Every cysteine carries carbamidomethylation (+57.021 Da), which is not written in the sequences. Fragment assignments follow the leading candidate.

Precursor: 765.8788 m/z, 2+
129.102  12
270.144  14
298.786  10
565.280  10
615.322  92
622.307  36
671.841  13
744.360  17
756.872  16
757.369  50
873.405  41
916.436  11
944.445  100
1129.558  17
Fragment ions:
- 270.14: b3-H2O
- 565.28: y12(2+)
- 615.32: y7
- 622.31: y13(2+)
- 671.84: y14(2+)
- 744.36: y8
- 756.87: precursor-H2O(2+)
- 757.37: precursor-NH3(2+)
- 873.41: y9
- 916.44: b9
- 944.45: y10
- 1129.56: y12
Best candidate: STVNGKAEEPAGASGR
Estimated probability: 90%
Molecular formula: C61H103N21O25
Precursor error: -0.2 ppm
Share of listed intensity explained: 95%
Bonds covered: 7 of 15
From protein: Ferredoxin oxidoreductase beta-subunit (FRAAL6798, Q0RAW9)
Location: 2-17
Species: Frankia alni
Measured neutral mass: 1529.743 Da
Order not shown by the fragments: S1-T2, G5-K6, P10-R16

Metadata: This one is from Frankia alni. Pellets lysed in LDS buffer with bead-beating, short SDS-PAGE, single-band in-gel reduction, iodoacetamide alkylation and trypsin digestion. NanoLC C18 60 min gradient on a Q Exactive HF, Top20 data-dependent acquisition, spectral counting. Recorded for this sample: strain: ACN14a. Enzyme used for proteolysis: trypsin. Analysis was carried out on Q Exactive HF.